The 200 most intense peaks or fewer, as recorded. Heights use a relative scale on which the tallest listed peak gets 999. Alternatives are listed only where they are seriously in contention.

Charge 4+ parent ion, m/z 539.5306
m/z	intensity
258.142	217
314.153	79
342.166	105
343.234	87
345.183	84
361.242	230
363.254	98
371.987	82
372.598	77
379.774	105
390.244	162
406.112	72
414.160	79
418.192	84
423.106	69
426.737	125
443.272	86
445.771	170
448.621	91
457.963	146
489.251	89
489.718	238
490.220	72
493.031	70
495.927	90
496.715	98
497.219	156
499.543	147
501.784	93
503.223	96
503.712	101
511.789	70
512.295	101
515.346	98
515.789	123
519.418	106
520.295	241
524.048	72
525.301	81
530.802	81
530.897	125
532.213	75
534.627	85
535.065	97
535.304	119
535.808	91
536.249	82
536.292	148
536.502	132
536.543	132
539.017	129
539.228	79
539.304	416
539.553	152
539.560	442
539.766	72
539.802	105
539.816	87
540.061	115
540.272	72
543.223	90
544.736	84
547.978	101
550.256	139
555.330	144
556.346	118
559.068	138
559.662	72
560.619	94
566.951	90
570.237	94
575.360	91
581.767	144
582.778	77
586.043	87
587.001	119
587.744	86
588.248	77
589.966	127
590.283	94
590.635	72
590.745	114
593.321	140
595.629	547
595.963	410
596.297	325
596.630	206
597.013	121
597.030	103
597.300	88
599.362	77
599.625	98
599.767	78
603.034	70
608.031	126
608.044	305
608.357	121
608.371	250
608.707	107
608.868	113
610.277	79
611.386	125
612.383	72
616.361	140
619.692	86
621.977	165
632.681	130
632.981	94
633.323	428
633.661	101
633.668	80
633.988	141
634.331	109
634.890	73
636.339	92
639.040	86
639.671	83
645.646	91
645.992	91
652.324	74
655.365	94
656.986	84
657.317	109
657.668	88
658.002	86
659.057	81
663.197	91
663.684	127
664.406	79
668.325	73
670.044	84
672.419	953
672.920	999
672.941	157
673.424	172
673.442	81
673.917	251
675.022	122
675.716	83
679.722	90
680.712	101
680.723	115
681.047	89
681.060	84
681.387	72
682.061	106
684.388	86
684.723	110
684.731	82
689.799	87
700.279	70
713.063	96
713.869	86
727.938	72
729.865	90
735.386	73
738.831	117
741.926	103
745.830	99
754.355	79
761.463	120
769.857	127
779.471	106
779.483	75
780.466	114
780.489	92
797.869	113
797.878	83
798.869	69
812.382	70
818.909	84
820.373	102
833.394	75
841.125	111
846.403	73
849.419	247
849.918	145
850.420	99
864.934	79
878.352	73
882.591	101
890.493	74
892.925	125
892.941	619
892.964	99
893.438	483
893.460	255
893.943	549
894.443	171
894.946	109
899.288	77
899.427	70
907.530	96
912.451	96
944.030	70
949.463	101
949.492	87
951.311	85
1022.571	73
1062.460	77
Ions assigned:
| m/z | ion |
|---|---|
| 258.142 | b3+ |
| 343.234 | y3-H2O+ |
| 361.242 | y3+ |
| 390.244 | y7++ |
| 511.789 | y9++ |
| 595.629 | y16+++ |
| 595.963 | y16+++ isotope |
| 596.297 | y16+++ 2nd isotope |
| 596.630 | y16+++ 3rd isotope |
| 611.386 | y5+ |
| 633.323 | y17+++ |
| 633.661 | y17+++ isotope |
| 664.406 | y6-H2O+ |
| 761.463 | y7-H2O+ |
| 779.471 | y7+ |
| 812.382 | y14-NH3++ |
| 849.419 | y15++ |
| 849.918 | y15++ isotope |
| 850.420 | y15++ 2nd isotope |
| 890.493 | y8-NH3+ |
| 892.941 | y16++ |
| 893.438 | y16++ isotope |
| 893.943 | y16++ 2nd isotope |
| 894.443 | y16++ 3rd isotope |
| 907.530 | y8+ |
| 949.463 | y17++ |
| 1022.571 | y9+ |
Assignment: SVALSGTNHEHDQPAHLTLK [probable, 90%]
PTMs: none | Monoisotopic mass: 2154.0818 Da | Matched intensity: 23% | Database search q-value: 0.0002 | Taxon: Mus musculus | Observed mass: 2154.093 Da

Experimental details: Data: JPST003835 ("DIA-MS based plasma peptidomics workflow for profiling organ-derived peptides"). Sampled organism(s): Mus musculus. Experimental condition: material: liver; extract: endogenous peptide extract. Protease digestion: not performed. Data were collected on timsTOF HT.